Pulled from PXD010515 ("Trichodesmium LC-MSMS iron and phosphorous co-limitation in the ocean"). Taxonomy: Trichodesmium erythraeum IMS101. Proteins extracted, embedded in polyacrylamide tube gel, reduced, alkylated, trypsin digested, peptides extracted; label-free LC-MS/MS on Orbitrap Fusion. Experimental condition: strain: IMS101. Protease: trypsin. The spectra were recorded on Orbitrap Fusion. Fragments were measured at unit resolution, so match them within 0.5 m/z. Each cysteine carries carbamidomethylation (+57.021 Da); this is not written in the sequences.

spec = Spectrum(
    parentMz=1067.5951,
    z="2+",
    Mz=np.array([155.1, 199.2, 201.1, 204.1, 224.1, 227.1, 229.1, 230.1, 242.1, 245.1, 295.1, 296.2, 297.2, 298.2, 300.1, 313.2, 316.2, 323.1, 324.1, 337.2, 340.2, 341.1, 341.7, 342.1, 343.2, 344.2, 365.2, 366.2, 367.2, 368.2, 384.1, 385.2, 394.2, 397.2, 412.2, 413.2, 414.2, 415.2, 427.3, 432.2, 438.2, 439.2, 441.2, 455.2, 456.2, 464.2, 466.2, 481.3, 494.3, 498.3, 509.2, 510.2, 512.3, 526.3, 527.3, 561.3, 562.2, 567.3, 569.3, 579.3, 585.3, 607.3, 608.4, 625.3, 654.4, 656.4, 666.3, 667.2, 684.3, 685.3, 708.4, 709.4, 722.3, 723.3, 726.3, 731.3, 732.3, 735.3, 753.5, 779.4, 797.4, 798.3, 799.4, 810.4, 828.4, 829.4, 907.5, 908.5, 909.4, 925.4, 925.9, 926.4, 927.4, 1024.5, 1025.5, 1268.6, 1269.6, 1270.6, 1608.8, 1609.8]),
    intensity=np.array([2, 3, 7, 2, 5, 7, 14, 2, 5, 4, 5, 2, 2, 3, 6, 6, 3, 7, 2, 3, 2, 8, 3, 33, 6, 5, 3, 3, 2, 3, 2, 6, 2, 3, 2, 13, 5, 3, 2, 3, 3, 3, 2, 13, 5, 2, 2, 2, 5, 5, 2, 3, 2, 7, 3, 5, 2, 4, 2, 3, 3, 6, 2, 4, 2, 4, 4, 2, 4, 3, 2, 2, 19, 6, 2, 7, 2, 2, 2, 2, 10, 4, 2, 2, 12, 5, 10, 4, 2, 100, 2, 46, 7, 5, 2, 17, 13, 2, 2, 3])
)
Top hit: DIILAPGSVPFVPPGIELDGK
Assignment confidence: very strong
Calculated monoisotopic mass: 2133.1722 Da
Matched intensity: 48%
Bond coverage: 13 of 20
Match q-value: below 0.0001
Measured neutral mass: 2133.176 Da
Peak assignments: 204.1 (y2) | 432.2 (y4) | 561.3 (y5) | 731.3 (y7) | 828.4 (y8) | 925.4 (y9) | 1024.5 (y10) | 1268.6 (y12) | 684.3 (y13^2) | 1608.8 (y16) | 229.1 (b2) | 342.1 (b3) | 455.2 (b4) | 526.3 (b5) | 656.4 (y6-H2O) | 907.5 (y9-H2O) | 201.1 (a2) | 427.3 (a4) | 498.3 (a5) | 456.2 (b4 iso1) | 527.3 (b5 iso1) | 562.2 (y5 iso1) | 732.3 (y7 iso1) | 829.4 (y8 iso1) | 1025.5 (y10 iso1) | 1269.6 (y12 iso1) | 1609.8 (y16 iso1)